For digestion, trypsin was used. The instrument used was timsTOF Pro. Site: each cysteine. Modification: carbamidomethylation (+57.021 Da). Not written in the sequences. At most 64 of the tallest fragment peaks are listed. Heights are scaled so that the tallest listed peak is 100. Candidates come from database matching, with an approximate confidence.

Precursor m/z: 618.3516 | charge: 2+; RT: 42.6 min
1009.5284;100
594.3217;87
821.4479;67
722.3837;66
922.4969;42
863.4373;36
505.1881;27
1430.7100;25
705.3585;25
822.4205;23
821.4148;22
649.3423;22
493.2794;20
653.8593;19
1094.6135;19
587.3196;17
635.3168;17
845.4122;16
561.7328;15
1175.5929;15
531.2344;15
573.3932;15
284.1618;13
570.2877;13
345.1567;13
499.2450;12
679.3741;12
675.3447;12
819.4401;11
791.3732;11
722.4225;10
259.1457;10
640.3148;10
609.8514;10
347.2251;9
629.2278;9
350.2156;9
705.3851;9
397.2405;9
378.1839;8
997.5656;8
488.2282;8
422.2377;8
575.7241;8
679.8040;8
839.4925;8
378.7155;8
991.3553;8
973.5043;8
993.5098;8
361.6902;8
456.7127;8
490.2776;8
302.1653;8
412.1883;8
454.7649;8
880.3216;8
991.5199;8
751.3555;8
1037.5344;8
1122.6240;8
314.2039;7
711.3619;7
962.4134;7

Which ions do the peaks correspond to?
1009.5284 -> y9; 594.3217 -> y5; 821.4479 -> y7; 722.3837 -> y6; 922.4969 -> y8; 705.3585 -> y6-NH3; 493.2794 -> y4; 397.2405 -> b4-H2O; 422.2377 -> y3; 361.6902 -> y6++; 991.5199 -> y9-H2O; 1122.6240 -> y10; 314.2039 -> b3

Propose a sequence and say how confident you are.
- LLSTVQTAQFK [99%]

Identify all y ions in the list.
y3, y4, y5, y6, y7, y8, y9 and y10.

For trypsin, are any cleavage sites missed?
Zero.

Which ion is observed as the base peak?
The identity of the m/z 1009.5284 peak is y9: the last 9 residues (STVQTAQFK), charge 1+.

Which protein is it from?
Complement C8 alpha chain (A0A8C1Y7U2, Cyprinus carpio), residues 393 to 403 (not unique: other genes encoding it, 4).